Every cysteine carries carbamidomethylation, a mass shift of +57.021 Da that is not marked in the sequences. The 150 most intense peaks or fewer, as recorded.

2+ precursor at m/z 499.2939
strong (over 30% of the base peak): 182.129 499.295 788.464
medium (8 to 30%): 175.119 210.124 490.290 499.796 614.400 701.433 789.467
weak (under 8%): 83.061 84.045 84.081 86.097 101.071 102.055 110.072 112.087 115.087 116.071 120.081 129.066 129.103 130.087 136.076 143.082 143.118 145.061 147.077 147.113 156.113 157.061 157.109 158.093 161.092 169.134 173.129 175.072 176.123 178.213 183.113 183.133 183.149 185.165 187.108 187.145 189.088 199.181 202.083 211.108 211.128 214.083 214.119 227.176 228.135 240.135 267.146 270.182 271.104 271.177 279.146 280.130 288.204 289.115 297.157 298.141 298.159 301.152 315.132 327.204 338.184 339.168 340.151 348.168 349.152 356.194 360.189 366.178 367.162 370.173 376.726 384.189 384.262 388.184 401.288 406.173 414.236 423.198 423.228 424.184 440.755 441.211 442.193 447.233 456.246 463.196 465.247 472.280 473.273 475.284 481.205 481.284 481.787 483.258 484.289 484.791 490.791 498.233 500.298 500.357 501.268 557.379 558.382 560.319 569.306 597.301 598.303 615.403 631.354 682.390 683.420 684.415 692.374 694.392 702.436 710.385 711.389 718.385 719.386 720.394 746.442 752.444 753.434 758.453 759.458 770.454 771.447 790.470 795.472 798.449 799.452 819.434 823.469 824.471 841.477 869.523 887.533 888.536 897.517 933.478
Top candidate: [Acetyl]-NNVRALIR 0.90
Mods: acetylation on the N-terminus; Calculated mass: 996.5829 Da; Error: -9.6 ppm; Observed mass: 996.573 Da; Residues the ladder does not order: R4-A5
Peak identities: prec^2 499.295, prec^2 13C 499.796, y1 175.119, prec-H2O^2 490.290, L/I immonium 86.097, y3 401.288, prec-H2O^2 13C 490.791, y2-NH3 271.177, y3-NH3 384.262, y2 288.204, prec^2 13C2 500.298, y1-NH3 158.093, a1 129.066, b2 271.104, b3 370.173, R-NH3 immonium 112.087, b1 157.061, y1-H2O 157.109, y1 13C 176.123

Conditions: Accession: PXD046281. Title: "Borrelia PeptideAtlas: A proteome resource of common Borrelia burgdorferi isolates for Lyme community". Species sampled: Borreliella burgdorferi. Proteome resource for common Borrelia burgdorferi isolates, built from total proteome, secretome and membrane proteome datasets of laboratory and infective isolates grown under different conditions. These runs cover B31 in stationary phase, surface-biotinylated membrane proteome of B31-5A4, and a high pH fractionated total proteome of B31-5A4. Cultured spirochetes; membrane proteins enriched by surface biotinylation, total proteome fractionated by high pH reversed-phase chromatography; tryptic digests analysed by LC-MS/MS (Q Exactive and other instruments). The sample: run type: fraction series; strain: B31-5A4; extract: total proteome, high pH reversed-phase fractionation; fraction: fraction 4.